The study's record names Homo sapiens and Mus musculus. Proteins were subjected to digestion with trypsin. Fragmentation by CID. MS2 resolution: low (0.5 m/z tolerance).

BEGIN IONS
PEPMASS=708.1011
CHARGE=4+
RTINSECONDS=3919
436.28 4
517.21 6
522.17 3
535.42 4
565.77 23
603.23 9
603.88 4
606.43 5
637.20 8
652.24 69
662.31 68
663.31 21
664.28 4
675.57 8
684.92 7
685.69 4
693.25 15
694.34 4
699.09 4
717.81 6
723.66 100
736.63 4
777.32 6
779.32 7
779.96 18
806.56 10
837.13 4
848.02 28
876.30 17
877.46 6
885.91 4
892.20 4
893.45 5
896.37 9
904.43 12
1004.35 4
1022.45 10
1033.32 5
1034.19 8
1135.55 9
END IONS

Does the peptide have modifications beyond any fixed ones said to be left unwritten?
Yes. Present: a TMT 6/10/11-plex tag on the N-terminus and carbamidomethylation on C11.

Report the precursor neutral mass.
(m/z − 1.00728) × 4 = 2828.375 Da.

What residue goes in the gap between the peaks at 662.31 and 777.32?
The spacing of 115.01 matches aspartate (D), whose residue mass is 115.03.

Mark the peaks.
436.28: y3 +NFR, 662.31: y5 +PE, 777.32: y6 +D, 876.30: y7 +V, 779.32: y12²⁺, 848.02: y13²⁺ +H, 565.77: y13³⁺, 904.43: y14²⁺ +L, 603.23: y14³⁺, 675.57: y16³⁺ +SE, 535.42: b3 +(tmt)-GTF, 693.25: b5 +AS, 806.56: b6 +L, 893.45: b7 +S, 1022.45: b8 +E, 1135.55: b9 +L, 637.20: b10²⁺ +H, 652.24: b15³⁺, 723.66: b17³⁺ +VD, 517.21: b3-H2O, 663.31: y5 M+1, 694.34: b5 M+1, 877.46: y7 M+1

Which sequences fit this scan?
(tmt)-GTFASLSELHC(cam)DRLHVDPENFR (confidence 0.99)